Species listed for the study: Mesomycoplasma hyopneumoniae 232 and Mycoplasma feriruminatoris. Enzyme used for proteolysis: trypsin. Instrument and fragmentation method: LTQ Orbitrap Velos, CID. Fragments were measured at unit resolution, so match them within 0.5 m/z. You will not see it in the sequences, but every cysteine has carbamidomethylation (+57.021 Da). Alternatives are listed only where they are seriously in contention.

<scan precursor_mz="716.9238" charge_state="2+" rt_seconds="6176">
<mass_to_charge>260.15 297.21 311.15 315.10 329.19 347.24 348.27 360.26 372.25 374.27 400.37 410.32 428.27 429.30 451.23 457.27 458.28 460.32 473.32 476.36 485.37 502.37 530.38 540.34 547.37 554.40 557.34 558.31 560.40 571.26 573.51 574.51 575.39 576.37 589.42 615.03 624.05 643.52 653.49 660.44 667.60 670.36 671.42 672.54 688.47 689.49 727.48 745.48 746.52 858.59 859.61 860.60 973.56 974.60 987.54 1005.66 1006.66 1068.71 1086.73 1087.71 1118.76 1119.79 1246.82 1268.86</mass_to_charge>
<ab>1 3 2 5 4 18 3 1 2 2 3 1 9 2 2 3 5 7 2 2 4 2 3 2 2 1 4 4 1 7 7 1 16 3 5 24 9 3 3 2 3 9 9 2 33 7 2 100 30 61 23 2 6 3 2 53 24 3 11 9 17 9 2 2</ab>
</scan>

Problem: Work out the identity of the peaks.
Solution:
y3+	347.24
y4+	460.32
y5+	573.51
y6+	688.47
y7+	745.48
y8+	858.59
y9+	1005.66
y10+	1118.76
y11++	624.05
y12++	667.60
b3+	315.10
b4+	428.27
b5+	575.39
b9+	973.56
b10+	1086.73
y3-H2O+	329.19
y11-H2O++	615.03
b3-H2O+	297.21
b4-H2O+	410.32
b5-H2O+	557.34
b6-H2O+	670.36
b10-H2O+	1068.71
b12-H2O+	1268.86
a4+	400.37
a5+	547.37
a6+	660.44
b4+ iso1	429.30
y5+ iso1	574.51
b5+ iso1	576.37
y6+ iso1	689.49
y7+ iso1	746.52
y8+ iso1	859.61
b9+ iso1	974.60
y9+ iso1	1006.66
b10+ iso1	1087.71
y10+ iso1	1119.79

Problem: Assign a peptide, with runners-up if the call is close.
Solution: VSQLFIGDLISLK
Estimated probability: 0.99